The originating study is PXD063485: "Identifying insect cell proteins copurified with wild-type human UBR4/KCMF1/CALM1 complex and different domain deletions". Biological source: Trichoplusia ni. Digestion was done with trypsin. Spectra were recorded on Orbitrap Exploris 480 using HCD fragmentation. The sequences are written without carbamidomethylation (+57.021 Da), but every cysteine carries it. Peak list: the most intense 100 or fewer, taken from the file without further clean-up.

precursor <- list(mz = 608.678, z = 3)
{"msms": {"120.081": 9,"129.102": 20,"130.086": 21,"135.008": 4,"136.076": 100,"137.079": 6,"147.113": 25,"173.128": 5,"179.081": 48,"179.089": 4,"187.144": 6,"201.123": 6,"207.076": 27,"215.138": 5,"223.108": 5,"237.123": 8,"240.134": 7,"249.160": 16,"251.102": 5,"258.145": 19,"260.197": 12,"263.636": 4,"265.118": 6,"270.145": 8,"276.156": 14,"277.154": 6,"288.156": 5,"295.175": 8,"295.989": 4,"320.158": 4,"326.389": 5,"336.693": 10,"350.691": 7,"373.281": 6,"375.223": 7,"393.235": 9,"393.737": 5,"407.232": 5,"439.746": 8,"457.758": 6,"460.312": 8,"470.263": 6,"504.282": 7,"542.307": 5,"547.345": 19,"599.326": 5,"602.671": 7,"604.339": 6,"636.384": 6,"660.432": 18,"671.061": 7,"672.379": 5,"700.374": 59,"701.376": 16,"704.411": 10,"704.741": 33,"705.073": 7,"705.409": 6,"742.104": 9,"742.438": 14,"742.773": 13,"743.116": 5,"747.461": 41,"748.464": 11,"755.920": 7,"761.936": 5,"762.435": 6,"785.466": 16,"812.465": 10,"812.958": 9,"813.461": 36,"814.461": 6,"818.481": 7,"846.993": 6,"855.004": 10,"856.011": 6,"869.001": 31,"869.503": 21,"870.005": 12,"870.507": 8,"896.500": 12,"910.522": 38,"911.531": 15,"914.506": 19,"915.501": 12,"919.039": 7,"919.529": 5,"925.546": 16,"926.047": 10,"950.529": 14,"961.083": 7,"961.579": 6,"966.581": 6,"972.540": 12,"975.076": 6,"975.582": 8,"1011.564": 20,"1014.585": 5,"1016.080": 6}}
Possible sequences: {"TGSRLGQLTYSISSLLK": "near certain, 99%"}
Modified residues: none | Formula: C80H138N22O26 | Calculated mass: 1823.0153 Da | Backbone bonds with an ion: 10 of 16 | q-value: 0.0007 | Source protein: Extended synaptotagmin-2-A isoform X1 (LOC113492714, A0A7E5VCV0) | Location: 523-539 | Organism: Trichoplusia ni | Measured neutral mass: 1823.012 Da | Residues the ladder does not order: T1-Q7
Peaks accounted for: 147.113 y1, 260.197 y2, 373.281 y3, 187.144 y3++, 460.312 y4, 547.345 y5, 660.432 y6, 747.461 y7, 910.522 y8, 1011.564 y9, 700.374 b7, 350.691 b7++, 813.461 b8, 407.232 b8++, 914.506 b9, 457.758 b9++, 129.102 y1-H2O, 130.086 y1-NH3, 896.500 b9-H2O, 672.379 a7, 785.466 a8, 602.671 parent-H2O+++, 173.128 internal SI-CO, 201.123 internal SI, 215.138 internal LT, 223.108 internal YS-CO, 237.123 internal TY-CO, 251.102 internal YS, 265.118 internal TY, 270.145 internal SIS-H2O, 288.156 internal SIS, 136.076 Y immonium, 137.079 Y immonium isotope, 701.376 b7 isotope, 748.464 y7 isotope, 814.461 b8 isotope, 911.531 y8 isotope